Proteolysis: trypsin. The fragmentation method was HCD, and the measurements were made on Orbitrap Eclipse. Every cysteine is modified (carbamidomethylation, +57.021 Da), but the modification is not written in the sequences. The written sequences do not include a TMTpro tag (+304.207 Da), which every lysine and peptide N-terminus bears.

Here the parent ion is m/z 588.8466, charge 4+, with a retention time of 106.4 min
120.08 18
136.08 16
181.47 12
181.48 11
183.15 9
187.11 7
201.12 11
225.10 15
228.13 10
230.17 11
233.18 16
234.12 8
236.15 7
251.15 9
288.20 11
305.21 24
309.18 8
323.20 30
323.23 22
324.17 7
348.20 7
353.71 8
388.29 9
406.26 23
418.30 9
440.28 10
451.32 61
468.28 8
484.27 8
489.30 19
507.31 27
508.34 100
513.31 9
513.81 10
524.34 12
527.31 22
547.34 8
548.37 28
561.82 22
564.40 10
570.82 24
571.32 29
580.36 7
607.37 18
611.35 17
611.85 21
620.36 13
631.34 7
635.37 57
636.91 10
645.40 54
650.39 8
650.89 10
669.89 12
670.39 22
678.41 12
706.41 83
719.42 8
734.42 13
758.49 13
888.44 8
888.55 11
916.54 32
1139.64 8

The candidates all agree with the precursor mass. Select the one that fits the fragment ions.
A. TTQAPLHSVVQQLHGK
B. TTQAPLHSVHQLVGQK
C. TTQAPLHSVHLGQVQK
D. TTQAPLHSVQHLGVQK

The answer is A, TTQAPLHSVVQQLHGK. b and y ions matched in the spectrum: 15 for A, 10 for B, 10 for C and 10 for D.

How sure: confident
Labelled peaks: 187.11 = int(SV), 225.10 = int(HS), 228.13 = int(VQ), 251.15 = int(LH), 305.21 = cleaved tag, 323.20 = y3++, 324.17 = int(HSV), 348.20 = int(PLH), 406.26 = b1, 451.32 = y1, 489.30 = b2-H2O, 507.31 = b2, 508.34 = y2, 527.31 = b7++, 561.82 = b8-H2O++, 570.82 = b8++, 571.32 = b8++ iso1, 607.37 = a3, 611.35 = b9-H2O++, 611.85 = b9-H2O++ iso1, 620.36 = b9++, 635.37 = b3, 645.40 = y3, 650.39 = y9++, 650.89 = y9++ iso1, 669.89 = b10++, 678.41 = a4, 706.41 = b4, 758.49 = y4, 888.55 = a6, 916.54 = b6